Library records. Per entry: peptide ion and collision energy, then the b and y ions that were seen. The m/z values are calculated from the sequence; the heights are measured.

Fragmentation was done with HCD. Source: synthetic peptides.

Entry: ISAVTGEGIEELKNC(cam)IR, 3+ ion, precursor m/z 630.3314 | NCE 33
(175.12, 17) y1
(201.12, 37) b2
(272.16, 19) b3
(288.20, 5) y2
(371.23, 3) b4
(448.23, 7) y3
(472.28, 2) b5
(531.27, 6) y8++
(562.28, 21) y4
(587.82, 5) y9++
(616.33, 24) y10++
(664.36, 4) b13++
(680.85, 9) y11++
(690.37, 19) y5
(709.36, 51) y12++
(759.88, 100) y13++
(803.46, 15) y6
(809.42, 23) y14++
(844.94, 28) y15++
(888.45, 42) y16++
(932.50, 14) y7
(1061.54, 28) y8
(1174.62, 4) y9
(1231.65, 14) y10
(1360.69, 3) y11
(1417.71, 8) y12
(1518.76, 5) y13

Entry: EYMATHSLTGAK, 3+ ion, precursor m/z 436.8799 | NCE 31
(147.11, 47) y1
(218.15, 7) y2
(275.17, 11) y3
(293.11, 5) b2
(357.20, 90) y7++
(376.22, 17) y4
(407.72, 60) y8++
(443.24, 100) y9++
(489.30, 6) y5
(508.76, 55) y10++
(576.34, 63) y6
(590.29, 6) y11++
(713.39, 29) y7
(814.44, 16) y8
(885.48, 7) y9

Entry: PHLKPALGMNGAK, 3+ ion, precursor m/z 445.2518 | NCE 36
(147.11, 100) y1
(195.11, 4) y4++
(218.15, 13) y2
(235.12, 93) b2
(238.65, 4) b4++
(275.17, 23) y3
(348.20, 15) b3
(389.21, 21) y4
(476.30, 4) b4
(520.25, 5) y5
(577.28, 72) y6
(690.36, 28) y7
(761.40, 16) y8
(858.45, 27) y9
(986.55, 5) y10

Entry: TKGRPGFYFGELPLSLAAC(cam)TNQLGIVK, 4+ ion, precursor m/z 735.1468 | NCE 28
(147.11, 17) y1
(246.18, 23) y2
(299.18, 2) b6++
(359.27, 4) y3
(416.29, 23) y4
(436.76, 2) y8++
(451.90, 2) b12+++
(484.25, 9) b13+++
(516.78, 11) y9++
(521.95, 2) b14+++
(527.78, 2) b9++
(529.37, 11) y5
(550.96, 9) b15+++
(552.30, 5) y10++
(588.65, 2) b16+++
(612.33, 5) b17+++
(620.81, 25) b11++
(657.43, 6) y6
(677.35, 100) b12++
(725.88, 11) b13++
(771.47, 17) y7
(782.42, 23) b14++
(792.94, 7) y15++
(803.74, 4) b22+++
(825.94, 48) b15++
(849.48, 2) y16++
(872.52, 28) y8
(882.48, 21) b16++
(884.47, 2) y24+++
(907.48, 5) b8
(918.00, 15) b17++
(953.51, 13) b18++
(1032.55, 36) y9
(1033.53, 21) b19++
(1084.05, 2) b20++
(1103.59, 35) y10
(1111.57, 2) b10
(1174.62, 17) y11
(1205.10, 3) b22++
(1240.61, 4) b11
(1287.71, 2) y12
(1290.16, 3) b24++
(1353.69, 7) b12
(1354.72, 6) y25++

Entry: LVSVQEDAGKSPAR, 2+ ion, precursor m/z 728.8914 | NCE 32
(175.12, 14) y1
(213.16, 39) b2
(246.16, 1) y2
(300.19, 28) b3
(343.21, 20) y3
(399.26, 3) b4
(401.21, 2) y8++
(430.24, 30) y4
(465.74, 3) y9++
(527.32, 2) b5
(529.76, 22) y10++
(558.34, 6) y5
(579.30, 23) y11++
(615.36, 24) y6
(622.82, 100) y12++
(656.36, 1) b6
(672.35, 22) y13++
(686.39, 36) y7
(771.39, 3) b7
(801.42, 36) y8
(930.46, 53) y9
(1027.54, 1) b10
(1058.52, 67) y10
(1114.57, 3) b11
(1157.59, 13) y11
(1244.62, 55) y12
(1343.69, 2) y13

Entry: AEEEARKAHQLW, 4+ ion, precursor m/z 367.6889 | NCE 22
(201.09, 81) b2
(205.10, 100) y1
(318.18, 8) y2
(337.19, 10) y8+++
(384.19, 24) b10+++
(421.89, 33) b11+++
(423.22, 64) y10+++
(466.24, 30) y11+++
(505.29, 12) y8++
(511.75, 10) b9++
(569.81, 71) y9++
(575.78, 42) b10++
(583.30, 12) y4
(634.33, 29) y10++

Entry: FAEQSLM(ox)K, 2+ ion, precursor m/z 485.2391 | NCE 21
(147.11, 17) y1
(219.11, 81) b2
(294.15, 10) y2
(348.16, 17) b3
(376.19, 13) y6++
(407.23, 6) y3
(411.70, 10) y7++
(494.26, 26) y4
(622.32, 32) y5
(751.37, 100) y6
(822.40, 35) y7

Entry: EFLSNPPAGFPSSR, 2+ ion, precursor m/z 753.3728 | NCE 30
(175.12, 3) y1
(277.12, 24) b2
(349.18, 1) y3
(390.20, 6) b3
(409.71, 5) y8++
(446.24, 17) y4
(458.24, 58) y9++
(477.23, 2) b4
(515.26, 2) y10++
(591.28, 2) b5
(593.30, 3) y5
(650.33, 8) y6
(688.33, 1) b6
(721.36, 6) y7
(818.42, 30) y8
(915.47, 100) y9
(1029.51, 14) y10
(1060.51, 1) b10
(1116.54, 18) y11
(1229.63, 3) y12

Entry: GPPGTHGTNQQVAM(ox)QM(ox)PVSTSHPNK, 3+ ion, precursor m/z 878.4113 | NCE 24
(155.08, 9) b2
(358.21, 40) y3
(483.75, 10) y9++
(495.27, 4) y4
(538.25, 11) b11++
(547.26, 7) b6
(557.27, 9) y10++
(582.30, 6) y5
(587.78, 10) b12++
(621.30, 10) y11++
(623.30, 9) b13++
(683.35, 5) y6
(694.82, 25) y12++
(696.82, 16) b14++
(705.33, 8) b8
(730.34, 28) y13++
(760.85, 22) b15++
(770.38, 20) y7
(779.87, 9) y14++
(819.37, 4) b9
(834.37, 58) b16++
(932.43, 18) b18++
(947.43, 5) b10
(966.50, 100) y9
(1043.99, 8) y19++
(1069.98, 6) b21++
(1075.49, 7) b11
(1112.52, 10) y20++
(1113.54, 21) y10
(1138.51, 29) b22++
(1163.04, 5) y21++
(1174.56, 17) b12
(1191.55, 10) y22++
(1240.08, 41) y23++
(1241.59, 12) y11
(1245.60, 20) b13
(1388.63, 6) y12
(1392.63, 6) b14
(1459.67, 6) y13
(1667.73, 4) b16

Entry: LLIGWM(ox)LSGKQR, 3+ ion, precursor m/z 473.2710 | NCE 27
(175.12, 2) y1
(227.18, 29) b2
(288.17, 1) y5++
(303.18, 2) y2
(340.26, 1) b3
(344.71, 1) y6++
(418.23, 6) y7++
(431.27, 1) y3
(488.29, 5) y4
(511.27, 14) y8++
(539.78, 59) y9++
(575.33, 12) y5
(596.32, 100) y10++
(652.86, 16) y11++
(688.41, 11) y6
(835.45, 6) y7
(1021.52, 1) y8
(1078.55, 2) y9

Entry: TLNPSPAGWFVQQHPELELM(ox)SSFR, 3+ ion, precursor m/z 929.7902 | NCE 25
(175.12, 5) y1
(215.14, 67) b2
(329.18, 58) b3
(496.25, 6) y4
(513.27, 13) b5
(612.80, 5) y10++
(681.36, 4) b7
(782.39, 7) b14++
(885.41, 7) y7
(924.46, 33) b9
(932.46, 19) y15++
(1016.50, 4) b18++
(1025.50, 9) y16++
(1054.01, 15) y17++
(1089.53, 11) y18++
(1138.05, 96) y19++
(1146.56, 11) b20++
(1181.57, 18) y20++
(1190.08, 10) b21++
(1224.59, 17) y10
(1230.09, 100) y21++
(1287.12, 18) y22++